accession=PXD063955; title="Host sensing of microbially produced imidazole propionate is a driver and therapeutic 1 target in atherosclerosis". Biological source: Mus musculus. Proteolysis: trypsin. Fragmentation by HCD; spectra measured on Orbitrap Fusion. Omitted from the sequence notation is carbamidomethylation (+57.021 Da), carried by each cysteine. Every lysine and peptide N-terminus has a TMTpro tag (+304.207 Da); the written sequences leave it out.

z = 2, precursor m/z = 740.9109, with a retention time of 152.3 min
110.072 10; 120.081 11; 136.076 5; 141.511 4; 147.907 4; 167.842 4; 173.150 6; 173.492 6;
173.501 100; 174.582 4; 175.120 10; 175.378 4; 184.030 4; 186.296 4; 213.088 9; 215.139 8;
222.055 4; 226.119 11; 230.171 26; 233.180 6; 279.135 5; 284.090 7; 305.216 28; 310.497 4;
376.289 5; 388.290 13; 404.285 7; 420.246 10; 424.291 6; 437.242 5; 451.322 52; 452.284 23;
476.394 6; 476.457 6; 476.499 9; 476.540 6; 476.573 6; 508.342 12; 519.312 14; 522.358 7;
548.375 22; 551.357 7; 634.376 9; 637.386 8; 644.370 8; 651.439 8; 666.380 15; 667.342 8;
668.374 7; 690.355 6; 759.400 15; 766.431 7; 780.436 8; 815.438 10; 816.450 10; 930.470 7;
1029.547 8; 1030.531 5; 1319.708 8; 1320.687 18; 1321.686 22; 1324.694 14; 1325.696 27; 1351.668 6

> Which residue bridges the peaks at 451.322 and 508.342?
The residue matching the gap of 57.020 is glycine (G), residue mass 57.021.

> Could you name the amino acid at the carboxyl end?
K = lysine.

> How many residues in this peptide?
7 residues in total.

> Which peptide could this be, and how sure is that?
FVDFCGK (99%)

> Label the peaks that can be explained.
imm(F) at 120.081, tag ion at 305.216, a1 at 424.291, y1 at 451.322, b1 at 452.284, y2 at 508.342, b2 at 551.357, b3 at 666.380, y3 at 668.374, y4 at 815.438, y5 at 930.470, y6 at 1029.547

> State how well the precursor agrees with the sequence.
Error in ppm: +2.1 (calculated m/z 740.9093).

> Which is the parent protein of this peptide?
Leucine-rich repeat-containing protein 58 (Lrrc58, Q3UGP9), residues 310 to 316.

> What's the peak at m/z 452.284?
m/z 452.284 is identified as b1, representing the first residue (F), charge 1+.

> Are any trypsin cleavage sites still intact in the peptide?
Missed cleavages: none.